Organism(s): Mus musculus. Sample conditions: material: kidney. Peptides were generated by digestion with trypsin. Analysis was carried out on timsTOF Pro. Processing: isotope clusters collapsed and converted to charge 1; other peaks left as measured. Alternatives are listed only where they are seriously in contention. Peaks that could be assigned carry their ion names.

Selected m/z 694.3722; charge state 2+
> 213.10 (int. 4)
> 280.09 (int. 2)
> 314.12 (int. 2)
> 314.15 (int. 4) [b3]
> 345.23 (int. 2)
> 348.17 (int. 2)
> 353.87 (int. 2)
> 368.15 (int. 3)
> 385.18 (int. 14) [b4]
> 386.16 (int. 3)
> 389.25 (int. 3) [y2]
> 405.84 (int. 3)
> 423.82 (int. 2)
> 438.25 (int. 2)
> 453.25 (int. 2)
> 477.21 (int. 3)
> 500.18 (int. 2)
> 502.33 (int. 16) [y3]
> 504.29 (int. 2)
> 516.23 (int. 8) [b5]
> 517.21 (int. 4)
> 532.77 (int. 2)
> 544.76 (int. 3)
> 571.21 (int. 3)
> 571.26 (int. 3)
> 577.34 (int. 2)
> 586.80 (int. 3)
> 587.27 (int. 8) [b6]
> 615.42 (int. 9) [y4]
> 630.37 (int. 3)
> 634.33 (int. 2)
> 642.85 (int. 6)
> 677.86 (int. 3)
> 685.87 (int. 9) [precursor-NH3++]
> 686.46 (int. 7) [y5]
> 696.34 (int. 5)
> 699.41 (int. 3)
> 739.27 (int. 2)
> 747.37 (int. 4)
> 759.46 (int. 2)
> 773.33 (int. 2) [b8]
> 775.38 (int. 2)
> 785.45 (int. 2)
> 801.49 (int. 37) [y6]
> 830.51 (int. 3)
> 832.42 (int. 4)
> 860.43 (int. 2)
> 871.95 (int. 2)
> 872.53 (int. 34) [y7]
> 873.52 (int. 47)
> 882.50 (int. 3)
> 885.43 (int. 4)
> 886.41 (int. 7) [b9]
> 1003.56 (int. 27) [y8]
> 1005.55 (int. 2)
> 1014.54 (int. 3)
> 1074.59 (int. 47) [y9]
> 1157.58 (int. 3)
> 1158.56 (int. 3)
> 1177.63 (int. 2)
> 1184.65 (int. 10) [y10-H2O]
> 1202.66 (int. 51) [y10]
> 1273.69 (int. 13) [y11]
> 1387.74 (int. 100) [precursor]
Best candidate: NAQAMADALLK(hib)R
Estimated confidence: 90%
Intensity explained: 71% | Bonds covered: 10 of 11 | Source protein: Serine hydroxymethyltransferase, mitochondrial (Shmt2, Q9CZN7) | Protein positions: 357-368 | Residues whose order the peaks leave open: K11-R12